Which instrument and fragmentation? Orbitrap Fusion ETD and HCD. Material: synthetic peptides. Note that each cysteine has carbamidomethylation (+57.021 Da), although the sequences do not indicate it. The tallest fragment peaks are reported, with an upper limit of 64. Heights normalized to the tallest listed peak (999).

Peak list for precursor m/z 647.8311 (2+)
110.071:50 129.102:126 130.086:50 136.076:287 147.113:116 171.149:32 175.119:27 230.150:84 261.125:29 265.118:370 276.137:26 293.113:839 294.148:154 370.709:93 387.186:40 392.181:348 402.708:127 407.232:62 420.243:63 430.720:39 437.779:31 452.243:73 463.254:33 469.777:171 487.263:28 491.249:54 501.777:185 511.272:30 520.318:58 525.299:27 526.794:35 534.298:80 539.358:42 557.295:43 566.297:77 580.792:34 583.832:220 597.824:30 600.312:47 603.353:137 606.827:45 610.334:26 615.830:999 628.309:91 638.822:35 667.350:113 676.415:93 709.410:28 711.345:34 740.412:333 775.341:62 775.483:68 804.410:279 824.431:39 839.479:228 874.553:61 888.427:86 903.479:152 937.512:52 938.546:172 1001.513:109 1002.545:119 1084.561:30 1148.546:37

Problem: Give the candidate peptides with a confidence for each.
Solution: YEVVHM[Oxidation]LLM[Oxidation]K
Confidence in the match: 99%

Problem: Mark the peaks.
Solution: 147.113 y1 +K; 294.148 y2 +M[Oxidation]; 407.232 y3 +L; 520.318 y4 +L; 667.350 y5 +M[Oxidation]; 804.410 y6 +H; 402.708 y6^2+; 903.479 y7 +V; 452.243 y7^2+; 1002.545 y8 +V; 501.777 y8^2+; 566.297 y9^2+ +E; 293.113 b2 +YE; 392.181 b3 +V; 491.249 b4 +V; 628.309 b5 +H; 775.341 b6 +M[Oxidation]; 888.427 b7 +L; 1001.513 b8 +L; 1148.546 b9 +M[Oxidation]; 129.102 y1-H2O; 130.086 y1-NH3; 230.150 y2-CH4SO; 276.137 y2-H2O; 603.353 y5-CH4SO; 740.412 y6-CH4SO; 370.709 y6-CH4SO^2+; 839.479 y7-CH4SO; 420.243 y7-CH4SO^2+; 938.546 y8-CH4SO; 469.777 y8-CH4SO^2+; 534.298 y9-CH4SO^2+; 557.295 y9-H2O^2+; 711.345 b6-CH4SO; 824.431 b7-CH4SO; 937.512 b8-CH4SO; 1084.561 b9-CH4SO; 265.118 a2; 463.254 a4; 600.312 a5; 615.830 precursor-CH4SO^2+; 638.822 precursor-H2O^2+; 261.125 M[Oxidation]L internal; 511.272 HM[Oxidation]LL internal; 110.071 imm(H); 136.076 imm(Y)